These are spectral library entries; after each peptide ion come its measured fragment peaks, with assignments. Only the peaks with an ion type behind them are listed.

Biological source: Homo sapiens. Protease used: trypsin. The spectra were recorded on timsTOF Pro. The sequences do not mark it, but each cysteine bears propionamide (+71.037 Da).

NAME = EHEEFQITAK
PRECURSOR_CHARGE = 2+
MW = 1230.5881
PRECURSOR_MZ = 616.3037
# peak_mz, Relative intensity, assignment
249.101, 28, b2-H2O
267.110, 61, b2
319.199, 22, y3
378.140, 16, b3-H2O
396.153, 28, b3
432.288, 23, y4
507.186, 37, b4-H2O
525.191, 20, b4
560.341, 20, y5
607.298, 81, prec-H2O²⁺
654.255, 65, b5-H2O
672.262, 27, b5
707.410, 55, y6
782.310, 54, b6-H2O
800.319, 46, b6
836.453, 32, y7
965.491, 100, y8
1102.552, 95, y9
Confidence in the match: near certain, 99%